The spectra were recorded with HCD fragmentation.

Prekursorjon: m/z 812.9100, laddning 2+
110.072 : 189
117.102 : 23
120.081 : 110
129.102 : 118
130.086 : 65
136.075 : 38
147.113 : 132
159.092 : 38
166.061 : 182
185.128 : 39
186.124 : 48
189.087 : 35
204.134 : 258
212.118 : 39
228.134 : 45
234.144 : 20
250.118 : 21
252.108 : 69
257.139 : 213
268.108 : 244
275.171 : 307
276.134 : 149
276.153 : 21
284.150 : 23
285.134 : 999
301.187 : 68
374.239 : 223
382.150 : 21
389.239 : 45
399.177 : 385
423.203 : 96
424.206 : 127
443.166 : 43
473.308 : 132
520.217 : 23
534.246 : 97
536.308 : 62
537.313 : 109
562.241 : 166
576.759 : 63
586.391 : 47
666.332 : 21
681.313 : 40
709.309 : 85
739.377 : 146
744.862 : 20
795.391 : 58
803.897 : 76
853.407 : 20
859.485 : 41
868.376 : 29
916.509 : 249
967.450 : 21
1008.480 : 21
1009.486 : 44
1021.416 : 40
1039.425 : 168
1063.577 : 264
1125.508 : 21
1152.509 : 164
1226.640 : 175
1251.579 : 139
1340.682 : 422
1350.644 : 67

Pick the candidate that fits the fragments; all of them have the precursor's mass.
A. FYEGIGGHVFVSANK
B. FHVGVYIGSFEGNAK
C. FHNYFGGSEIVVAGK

It is C, FHNYFGGSEIVVAGK. Matching the b and y ions to the spectrum gives 2 for A, 4 for B and 22 for C.

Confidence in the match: firm, 99%
Identified fragments: 110.07 Imm-H, 120.08 Imm-F, 129.10 y_1-H2O+, 130.09 y_1-NH3+, 136.08 Imm-Y, 147.11 y_1+, 186.12 y_2-H2O+, 204.13 y_2+, 228.13 VAG internal, 252.11 HN internal, 257.14 a_2+, 275.17 y_3+, 285.13 b_2+, 374.24 y_4+, 382.15 b_3-NH3+, 399.18 b_3+, 473.31 y_5+, 520.22 b_9++, 534.25 a_4+, 562.24 b_4+, 576.76 b_10++, 586.39 y_6+, 681.31 a_5+, 709.31 b_5+, 739.38 y_14++, 803.90 p-H2O++, 859.49 y_9+, 916.51 y_10+, 1021.42 b_9-H2O+, 1039.43 b_9+, 1063.58 y_11+, 1152.51 b_10+, 1226.64 y_12+, 1251.58 b_11+, 1340.68 y_13+, 1350.64 b_12+